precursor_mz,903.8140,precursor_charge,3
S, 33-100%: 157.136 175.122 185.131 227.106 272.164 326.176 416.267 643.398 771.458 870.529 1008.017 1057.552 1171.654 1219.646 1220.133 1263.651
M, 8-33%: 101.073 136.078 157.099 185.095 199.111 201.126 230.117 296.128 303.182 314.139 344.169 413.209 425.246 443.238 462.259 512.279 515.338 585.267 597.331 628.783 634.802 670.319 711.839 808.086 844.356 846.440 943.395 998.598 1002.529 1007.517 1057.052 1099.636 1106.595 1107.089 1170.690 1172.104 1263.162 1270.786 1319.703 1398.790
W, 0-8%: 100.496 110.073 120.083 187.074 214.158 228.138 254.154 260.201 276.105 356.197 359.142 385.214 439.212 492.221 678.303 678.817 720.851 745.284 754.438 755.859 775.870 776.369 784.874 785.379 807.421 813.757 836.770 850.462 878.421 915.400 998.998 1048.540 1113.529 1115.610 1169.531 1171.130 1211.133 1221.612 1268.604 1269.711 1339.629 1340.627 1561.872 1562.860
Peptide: ALSPEVVGEEHYEVATQVQQVLQR [99%]
Elemental formula: C118H189N33O40; Monoisotopic mass: 2708.3770 Da; Mass error: +15.9 ppm; Intensity explained: 66%; Cleavages seen: 16 of 23; Species: Brochothrix thermosphacta; Observed mass: 2708.420 Da; Stretches of unproven order: P4-E5, G8-Y12, V14-A15, T16-Q17
Assignments:
  185.131 b2
  157.136 a2
  771.458 y6
  870.529 y7
  272.164 b3
  1057.552 y18++ isotope
  416.267 y3
  227.106 internal-PE
  326.176 internal-PEV
  643.398 y5
  1219.646 y21++
  1008.017 y17++ isotope
  175.122 y1
  1099.636 y9
  303.182 y2
  314.139 internal-SPE
  515.338 y4
  1007.517 y17++
  1107.089 y19++ isotope
  1057.052 y18++
  413.209 internal-SPEV
  1263.162 y22++
  230.117 internal-TQ
  185.095 internal-SP
  296.128 internal-SPE-H2O
  1106.595 y19++
  1319.703 y23++
  199.111 internal-PE-CO
  597.331 b6
  201.126 internal-LS
  425.246 internal-PEVV
  101.073 imm. Q
  711.839 b13-H2O++
  136.078 imm. Y
  1398.790 y12
  157.099 internal-VG
  754.438 y6-NH3
  998.998 y17-NH3++
  385.214 internal-EVVG
  1048.540 y18-NH3++
  228.138 internal-QV
  110.073 imm. H
  356.197 internal-QVQ
  254.154 b3-H2O
  720.851 b13++
  1211.133 y21-NH3++
  187.074 internal-GE

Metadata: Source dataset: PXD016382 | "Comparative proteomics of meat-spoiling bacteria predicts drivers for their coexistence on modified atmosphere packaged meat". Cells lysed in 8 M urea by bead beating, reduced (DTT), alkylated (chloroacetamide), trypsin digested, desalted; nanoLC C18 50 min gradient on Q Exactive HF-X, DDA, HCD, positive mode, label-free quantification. Experimental condition: material: bacterial cells; medium: meat simulation medium; time: exponential growth phase. The peptides come from proteins digested with trypsin. Peptides were fragmented with HCD and the spectra were recorded on Q Exactive HF-X.